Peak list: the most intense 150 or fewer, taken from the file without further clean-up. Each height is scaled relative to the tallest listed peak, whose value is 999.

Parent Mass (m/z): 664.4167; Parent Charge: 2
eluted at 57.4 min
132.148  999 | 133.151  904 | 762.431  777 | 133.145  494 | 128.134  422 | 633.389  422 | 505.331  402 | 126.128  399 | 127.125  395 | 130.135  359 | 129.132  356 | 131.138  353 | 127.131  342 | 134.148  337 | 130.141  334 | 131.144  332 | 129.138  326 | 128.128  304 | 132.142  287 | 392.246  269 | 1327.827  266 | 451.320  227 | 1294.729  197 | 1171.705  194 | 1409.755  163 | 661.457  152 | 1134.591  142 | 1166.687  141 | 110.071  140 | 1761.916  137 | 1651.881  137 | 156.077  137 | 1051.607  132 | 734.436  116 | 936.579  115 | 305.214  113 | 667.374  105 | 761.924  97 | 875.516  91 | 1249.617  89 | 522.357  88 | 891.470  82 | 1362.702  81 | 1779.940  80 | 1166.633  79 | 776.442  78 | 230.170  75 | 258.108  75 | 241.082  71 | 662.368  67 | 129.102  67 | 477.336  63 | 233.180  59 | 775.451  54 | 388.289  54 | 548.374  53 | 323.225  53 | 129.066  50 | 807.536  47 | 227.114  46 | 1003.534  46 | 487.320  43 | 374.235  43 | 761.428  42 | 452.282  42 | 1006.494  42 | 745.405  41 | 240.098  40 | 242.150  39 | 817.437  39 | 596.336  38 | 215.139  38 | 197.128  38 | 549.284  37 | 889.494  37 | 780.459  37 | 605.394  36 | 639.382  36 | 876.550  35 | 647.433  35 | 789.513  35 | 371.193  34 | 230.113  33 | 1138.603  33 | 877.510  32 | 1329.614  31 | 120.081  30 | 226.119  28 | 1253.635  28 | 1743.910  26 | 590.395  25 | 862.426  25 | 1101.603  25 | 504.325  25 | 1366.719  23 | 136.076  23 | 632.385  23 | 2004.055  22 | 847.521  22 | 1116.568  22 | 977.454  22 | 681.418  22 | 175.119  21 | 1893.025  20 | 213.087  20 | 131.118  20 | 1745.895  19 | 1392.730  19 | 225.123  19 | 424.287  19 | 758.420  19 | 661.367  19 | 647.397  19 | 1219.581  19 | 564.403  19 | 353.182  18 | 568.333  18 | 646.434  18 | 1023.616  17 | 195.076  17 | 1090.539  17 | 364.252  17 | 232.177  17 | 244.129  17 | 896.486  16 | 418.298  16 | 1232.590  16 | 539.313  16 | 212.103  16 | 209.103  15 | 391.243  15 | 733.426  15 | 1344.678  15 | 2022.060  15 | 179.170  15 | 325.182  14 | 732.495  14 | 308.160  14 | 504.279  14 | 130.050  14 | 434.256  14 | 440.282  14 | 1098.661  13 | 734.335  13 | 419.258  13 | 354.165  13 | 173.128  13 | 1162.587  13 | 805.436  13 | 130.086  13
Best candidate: (+304.21)-FSGAPLK(+304.21)
Match probability: 90%
Calculated mass: 1326.8157 Da
Mass error: +2.4 ppm
Backbone bonds with an ion: 6 of 6
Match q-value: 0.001
From protein: Metaxin (Mtx3, A0ABK0LPS2)
Precursor neutral mass: 1326.819 Da
Assigned peaks: 132.15 reporter ion, 133.15 reporter ion, 133.15 reporter ion, 128.13 reporter ion, 126.13 reporter ion, 127.13 reporter ion, 130.14 reporter ion, 129.13 reporter ion, 131.14 reporter ion, 127.13 reporter ion, 134.15 reporter ion, 130.14 reporter ion, 131.14 reporter ion, 129.14 reporter ion, 128.13 reporter ion, 132.14 reporter ion, 1327.83 parent, 451.32 y1, 661.46 y3, 305.21 intact tag, 667.37 b4, 452.28 b1, 596.34 b3, 639.38 a4, 876.55 y6, 789.51 y5, 877.51 b6, 120.08 imm F, 424.29 a1, 564.40 y2, 539.31 b2, 732.50 y4

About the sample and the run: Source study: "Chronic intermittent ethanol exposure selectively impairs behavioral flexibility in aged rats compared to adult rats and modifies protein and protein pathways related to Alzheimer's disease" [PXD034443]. Organism(s): Rattus norvegicus. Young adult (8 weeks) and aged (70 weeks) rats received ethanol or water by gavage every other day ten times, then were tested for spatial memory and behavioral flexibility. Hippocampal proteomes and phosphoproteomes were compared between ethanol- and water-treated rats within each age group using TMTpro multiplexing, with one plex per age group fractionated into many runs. Conditions of this sample: material: hippocampus; time: young adult (8 weeks old at start); tmt mix: ethanol gavage and water gavage rats; fraction: 16. The digestion used trypsin. Measured on Q Exactive HF.